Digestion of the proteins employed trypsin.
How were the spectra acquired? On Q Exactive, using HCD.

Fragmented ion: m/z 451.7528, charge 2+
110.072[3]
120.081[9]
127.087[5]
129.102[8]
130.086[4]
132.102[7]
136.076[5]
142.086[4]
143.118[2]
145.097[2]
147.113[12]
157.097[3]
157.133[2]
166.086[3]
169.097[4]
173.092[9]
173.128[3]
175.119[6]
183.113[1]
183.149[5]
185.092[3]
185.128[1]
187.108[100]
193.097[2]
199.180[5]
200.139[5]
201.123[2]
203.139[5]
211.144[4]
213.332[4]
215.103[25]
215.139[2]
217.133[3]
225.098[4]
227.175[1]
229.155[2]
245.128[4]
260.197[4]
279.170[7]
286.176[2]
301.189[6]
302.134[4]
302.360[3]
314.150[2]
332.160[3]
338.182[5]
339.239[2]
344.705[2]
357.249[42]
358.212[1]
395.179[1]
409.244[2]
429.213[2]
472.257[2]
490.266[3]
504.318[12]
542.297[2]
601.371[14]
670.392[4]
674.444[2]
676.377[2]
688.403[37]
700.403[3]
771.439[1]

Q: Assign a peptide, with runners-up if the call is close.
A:
1) DVSPFPLK: secure, 99%

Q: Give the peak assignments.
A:
a2	187.108
y3	357.249
y6	688.403
b2	215.103
y5	601.371
y4	504.318
y1	147.113
F immonium	120.081
y1-H2O	129.102
y5++	301.189
internal-PL-CO	183.149
y6-H2O	670.392
y2	260.197
internal-PL	211.144
internal-PF	245.128
y1-NH3	130.086
b3	302.134
internal-SP	185.092
internal-SP-CO	157.097
internal-SPF	332.160
internal-PF-CO	217.133
y3-H2O	339.239
y6++	344.705
internal-SPF-H2O	314.150
internal-SPFP	429.213
internal-FPL	358.212